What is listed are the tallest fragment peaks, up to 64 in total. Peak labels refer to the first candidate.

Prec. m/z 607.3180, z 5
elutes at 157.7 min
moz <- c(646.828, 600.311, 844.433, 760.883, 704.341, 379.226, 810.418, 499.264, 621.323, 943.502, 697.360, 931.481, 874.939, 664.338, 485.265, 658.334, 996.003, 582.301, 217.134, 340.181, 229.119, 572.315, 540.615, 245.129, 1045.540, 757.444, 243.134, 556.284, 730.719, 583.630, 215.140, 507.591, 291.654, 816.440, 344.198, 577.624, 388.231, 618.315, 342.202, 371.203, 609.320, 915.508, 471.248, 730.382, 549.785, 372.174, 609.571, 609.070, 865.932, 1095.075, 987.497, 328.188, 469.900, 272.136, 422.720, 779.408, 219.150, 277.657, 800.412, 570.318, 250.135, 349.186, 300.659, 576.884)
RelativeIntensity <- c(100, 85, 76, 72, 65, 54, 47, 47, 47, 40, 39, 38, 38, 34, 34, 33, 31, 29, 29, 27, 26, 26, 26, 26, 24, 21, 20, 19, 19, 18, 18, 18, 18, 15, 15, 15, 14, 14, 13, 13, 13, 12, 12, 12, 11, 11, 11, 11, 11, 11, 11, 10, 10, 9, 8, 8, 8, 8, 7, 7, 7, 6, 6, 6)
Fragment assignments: y5^3 215.140 | y7 +GG 757.444 | y7^2 379.226 | y9^2 +PD 485.265 | y10^2 +E 549.785 | y11^2 +H 618.315 | y12^2 +G 646.828 | y13^2 +D 704.341 | y13^3 469.900 | y14^2 +L 760.883 | y14^3 507.591 | y15^2 +V 810.418 | y15^3 540.615 | y16^2 +E 874.939 | y16^3 583.630 | y17^2 +L 931.481 | y17^3 621.323 | y18^2 +E 996.003 | y18^3 664.338 | y19^2 +V 1045.540 | y20^2 +V 1095.075 | y20^3 730.382 | y21^3 +F 779.408 | b2 +RD 272.136 | b3 +V 371.203 | b4 +Q 499.264 | b4^2 250.135 | b5 +T 600.311 | b5^2 300.659 | b6 +P 697.360 | b6^2 349.186 | b7 +F 844.433 | b7^2 422.720 | b8 +V 943.502 | y6-17^2 342.202 | y16-18^2 865.932 | y18-17^2 987.497 | b5-18 582.301 | b5-18^2 291.654 | b6-18^2 340.181 | a5 572.315 | a7 816.440 | a8 915.508 | internal-PF-28 217.134 | internal-VE 229.119 | internal-EL 243.134 | internal-PF 245.129 | internal-VVE 328.188 | internal-PFV 344.198 | internal-ELE 372.174 | internal-VELE 471.248 | y20^3 iso1 730.719
Proposed sequence: RDVQTPFVVELEVLDGHEPDGGQRLAR
Certainty: 0.99
Mods: none; Calculated monoisotopic mass: 3031.5475 Da; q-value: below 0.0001; Protein match: Acyl-coenzyme A thioesterase 3 (Acot3, Q9QYR7); Taxon: Mus musculus; Measured neutral mass: 3031.554 Da; Stretches of unproven order: R1-D2, P19-D20, Q23-R27

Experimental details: In terms of species, the sample is from Mus musculus. The proteins underwent trypsin digestion. Acquisition: HCD on Q Exactive.